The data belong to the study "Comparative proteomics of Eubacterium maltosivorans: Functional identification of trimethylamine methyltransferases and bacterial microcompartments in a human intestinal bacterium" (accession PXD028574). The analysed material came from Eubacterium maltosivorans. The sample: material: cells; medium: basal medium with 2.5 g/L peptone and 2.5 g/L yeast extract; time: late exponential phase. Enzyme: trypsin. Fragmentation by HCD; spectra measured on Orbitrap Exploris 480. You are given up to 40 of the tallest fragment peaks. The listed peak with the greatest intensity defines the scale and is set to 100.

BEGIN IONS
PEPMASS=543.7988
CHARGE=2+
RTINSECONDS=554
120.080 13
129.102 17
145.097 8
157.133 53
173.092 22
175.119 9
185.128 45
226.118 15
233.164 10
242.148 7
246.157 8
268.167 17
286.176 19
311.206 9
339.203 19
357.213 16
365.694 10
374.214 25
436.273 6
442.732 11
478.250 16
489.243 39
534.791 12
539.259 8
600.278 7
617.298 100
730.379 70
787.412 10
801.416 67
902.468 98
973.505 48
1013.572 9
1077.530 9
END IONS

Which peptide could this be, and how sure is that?
- IATAIQDQAR, probability 99%

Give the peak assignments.
y1 (175.119), y2 (246.157), y3 (374.214), y4 (489.243), y5 (617.298), y6 (730.379), y6++ (365.694), y7 (801.416), y8 (902.468), y9 (973.505), b2 (185.128), b3 (286.176), b4 (357.213), y5-NH3 (600.278), y8-H2O++ (442.732), y9-H2O++ (478.250), b3-H2O (268.167), b4-H2O (339.203), a2 (157.133), precursor-H2O++ (534.791), int AT-CO (145.097), int AT (173.092), int IQ (242.148)

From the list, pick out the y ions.
y1, y2, y3, y4, y5, y6, y7, y8 and y9.